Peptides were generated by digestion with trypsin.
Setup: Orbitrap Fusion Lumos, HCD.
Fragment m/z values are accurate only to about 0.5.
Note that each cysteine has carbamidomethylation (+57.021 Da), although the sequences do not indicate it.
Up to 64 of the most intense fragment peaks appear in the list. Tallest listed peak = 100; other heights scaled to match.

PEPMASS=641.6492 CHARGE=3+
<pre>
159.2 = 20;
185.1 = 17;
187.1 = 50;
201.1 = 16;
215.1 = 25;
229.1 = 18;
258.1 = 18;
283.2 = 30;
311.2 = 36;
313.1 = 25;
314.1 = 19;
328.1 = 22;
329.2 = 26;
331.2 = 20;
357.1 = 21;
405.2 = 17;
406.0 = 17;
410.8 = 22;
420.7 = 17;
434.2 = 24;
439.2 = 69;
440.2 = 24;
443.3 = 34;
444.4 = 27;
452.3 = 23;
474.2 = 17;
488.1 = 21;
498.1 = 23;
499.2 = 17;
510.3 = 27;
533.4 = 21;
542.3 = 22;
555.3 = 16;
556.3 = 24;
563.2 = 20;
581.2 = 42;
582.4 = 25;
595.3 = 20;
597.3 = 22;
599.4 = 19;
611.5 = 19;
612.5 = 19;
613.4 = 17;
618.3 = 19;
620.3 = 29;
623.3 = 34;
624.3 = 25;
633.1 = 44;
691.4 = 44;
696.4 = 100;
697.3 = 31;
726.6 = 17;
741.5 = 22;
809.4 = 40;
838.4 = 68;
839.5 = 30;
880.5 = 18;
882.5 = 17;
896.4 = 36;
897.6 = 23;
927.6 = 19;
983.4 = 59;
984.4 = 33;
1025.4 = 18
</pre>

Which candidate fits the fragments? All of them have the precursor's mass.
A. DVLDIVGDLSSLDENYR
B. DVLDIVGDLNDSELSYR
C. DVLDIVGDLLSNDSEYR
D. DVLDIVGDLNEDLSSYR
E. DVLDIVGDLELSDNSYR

The answer is A. Matches (b and y ions) = 11 for A, 5 for B, 5 for C, 6 for D and 6 for E.

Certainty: 99%
Peak labels: y5 at 696.4 | y8 at 983.4 | a2 at 187.1 | y4 at 581.2 | y6 at 809.4 | y7 at 896.4 | b4 at 443.3 | y8 isotope at 984.4 | y5 isotope at 697.3 | b2 at 215.1 | b5 at 556.3 | y3 at 452.3 | y7 isotope at 897.6 | b3 at 328.1